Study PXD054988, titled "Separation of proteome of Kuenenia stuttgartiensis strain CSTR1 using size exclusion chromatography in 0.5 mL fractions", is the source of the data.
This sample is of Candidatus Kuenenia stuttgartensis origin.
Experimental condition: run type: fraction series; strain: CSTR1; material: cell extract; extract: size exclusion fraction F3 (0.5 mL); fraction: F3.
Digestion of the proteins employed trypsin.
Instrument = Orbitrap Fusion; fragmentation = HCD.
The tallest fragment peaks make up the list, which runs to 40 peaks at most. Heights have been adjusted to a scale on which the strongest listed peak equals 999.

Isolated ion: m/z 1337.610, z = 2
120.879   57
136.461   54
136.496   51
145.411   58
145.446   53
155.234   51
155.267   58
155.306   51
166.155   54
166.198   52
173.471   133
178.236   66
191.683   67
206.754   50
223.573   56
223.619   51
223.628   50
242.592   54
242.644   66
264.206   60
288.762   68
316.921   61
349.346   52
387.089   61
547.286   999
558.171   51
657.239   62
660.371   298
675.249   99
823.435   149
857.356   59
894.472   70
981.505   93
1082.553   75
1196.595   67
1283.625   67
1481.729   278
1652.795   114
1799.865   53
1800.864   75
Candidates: {"DTN[Deamidated]DEVSLFGNPTSNTSAYLPSSTR": "90%"}
Modified residues: deamidation on N3 | Chemical formula: C112H172N30O46 | Monoisotopic mass: 2673.2042 Da | Intensity explained: 64% | Bond coverage: 12 of 24 | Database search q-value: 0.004 | Protein: S-layer protein (KsCSTR_09970, A0A6G7GLF5) | Protein's organism: Kuenenia stuttgartiensis | Neutral mass: 2673.205 Da
Matched peaks: y5 547.286; b5-H2O 558.171; b6-H2O 657.239; y6 660.371; b6 675.249; y7 823.435; b8-H2O 857.356; y8 894.472; y9 981.505; y10 1082.553; y11 1196.595; y12 1283.625; y14 1481.729; y16 1652.795; y17 1799.865; y17 isotope 1800.864